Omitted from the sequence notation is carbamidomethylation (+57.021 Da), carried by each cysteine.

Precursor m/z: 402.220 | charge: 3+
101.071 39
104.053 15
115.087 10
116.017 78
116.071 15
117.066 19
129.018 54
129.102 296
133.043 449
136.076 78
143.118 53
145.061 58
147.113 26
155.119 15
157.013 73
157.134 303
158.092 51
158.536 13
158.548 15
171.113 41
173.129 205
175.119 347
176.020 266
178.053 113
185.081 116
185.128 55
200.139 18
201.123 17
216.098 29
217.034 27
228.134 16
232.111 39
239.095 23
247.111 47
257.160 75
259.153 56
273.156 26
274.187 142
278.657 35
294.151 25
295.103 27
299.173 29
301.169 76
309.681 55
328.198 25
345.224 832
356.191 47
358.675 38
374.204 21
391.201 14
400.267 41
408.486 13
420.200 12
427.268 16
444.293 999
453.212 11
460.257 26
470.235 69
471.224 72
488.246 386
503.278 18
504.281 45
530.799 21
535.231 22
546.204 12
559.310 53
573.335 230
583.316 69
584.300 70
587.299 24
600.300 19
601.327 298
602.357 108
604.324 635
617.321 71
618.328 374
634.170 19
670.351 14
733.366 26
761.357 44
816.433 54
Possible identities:
* SGKTNLCVAVR (confident, 99%)
Chemical formula: C49H89N17O16S
Share of listed intensity explained: 64%
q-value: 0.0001
Measured neutral mass: 1203.638 Da
Residues the ladder does not order: none
What each peak is: 175.119 -> y1 +R, 274.187 -> y2 +V, 345.224 -> y3 +A, 444.293 -> y4 +V, 604.324 -> y5 +C, 530.799 -> y9(2+), 559.310 -> y10(2+) +G, 145.061 -> b2 +SG, 273.156 -> b3 +K, 374.204 -> b4 +T, 488.246 -> b5 +N, 601.327 -> b6 +L, 301.169 -> b6(2+), 761.357 -> b7 +C, 158.092 -> y1-NH3, 257.160 -> y2-NH3, 328.198 -> y3-NH3, 427.268 -> y4-NH3, 587.299 -> y5-NH3, 294.151 -> y5-NH3(2+), 356.191 -> b4-H2O, 470.235 -> b5-H2O, 471.224 -> b5-NH3, 583.316 -> b6-H2O, 584.300 -> b6-NH3, 117.066 -> a2, 573.335 -> a6, 733.366 -> a7, 143.118 -> internal VA-CO, 171.113 -> internal VA, 200.139 -> internal NL-CO, 216.098 -> internal TN, 228.134 -> internal NL, 133.043 -> immonium C(cam)

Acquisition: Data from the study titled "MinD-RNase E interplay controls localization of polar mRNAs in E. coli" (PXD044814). The sample derives from Escherichia coli. Recorded for this sample: strain: chi1488 (minicell-producing); material: minicells (cell poles); extract: anti-GFP pull-down of MS2-GFP-bound RNA, on-bead tryptic digest. Proteolytic enzyme: trypsin. Instrument: Q Exactive Plus. Charge deconvolution was applied to those fragments whose charge was readable.